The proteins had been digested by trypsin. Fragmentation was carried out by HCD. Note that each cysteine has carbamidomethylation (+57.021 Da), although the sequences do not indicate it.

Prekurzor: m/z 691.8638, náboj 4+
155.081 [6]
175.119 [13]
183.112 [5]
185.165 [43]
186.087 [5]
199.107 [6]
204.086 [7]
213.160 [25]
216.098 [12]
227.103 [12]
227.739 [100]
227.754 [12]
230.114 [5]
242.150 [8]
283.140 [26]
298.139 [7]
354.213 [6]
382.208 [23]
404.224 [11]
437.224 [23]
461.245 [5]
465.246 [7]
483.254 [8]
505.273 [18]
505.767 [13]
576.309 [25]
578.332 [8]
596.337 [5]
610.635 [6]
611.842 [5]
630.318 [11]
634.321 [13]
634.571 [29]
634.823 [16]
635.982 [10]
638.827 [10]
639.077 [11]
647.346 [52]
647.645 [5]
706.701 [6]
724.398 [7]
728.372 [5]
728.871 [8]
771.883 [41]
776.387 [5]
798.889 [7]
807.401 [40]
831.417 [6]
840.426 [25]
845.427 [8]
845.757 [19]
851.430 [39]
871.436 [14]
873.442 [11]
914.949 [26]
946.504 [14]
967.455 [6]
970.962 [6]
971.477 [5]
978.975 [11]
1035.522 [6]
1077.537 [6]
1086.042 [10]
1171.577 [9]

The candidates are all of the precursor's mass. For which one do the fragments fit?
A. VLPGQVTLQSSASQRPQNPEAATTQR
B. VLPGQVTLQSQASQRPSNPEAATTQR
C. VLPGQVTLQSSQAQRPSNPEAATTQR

Answer: B
b and y ion matches: 16 for A, 20 for B and 18 for C.

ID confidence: 99%
Ions assigned: y1 +R 175.119; y3 +TQ 404.224; y4 +T 505.273; y5 +A 576.309; y6 +A 647.346; y7 +E 776.387; y8 +P 873.442; y8 2+ 437.224; y11 +PSN 1171.577; y13 2+ +QR 728.372; y14 2+ +S 771.883; y15 2+ +A 807.401; y16 2+ +Q 871.436; y17 2+ +S 914.949; y18 2+ +Q 978.975; y19 2+ +L 1035.522; y20 2+ +T 1086.042; y24 3+ 851.430; y24 4+ 638.827; b2 +VL 213.160; b18 2+ 946.504; y6-NH3 630.318; y15-NH3 2+ 798.889; y20-NH3 2+ 1077.537; a2 185.165; int PG 155.081; int GQ 186.087; int PE-CO 199.107; int QS 216.098; int PE 227.103; int TQ 230.114; int LQ 242.150; int PGQ 283.140; int PEA 298.139; int PGQV 382.208; int PGQVT 483.254; int PGQVTL 596.337; y24 4+ isotope 639.077; y13 2+ isotope 728.871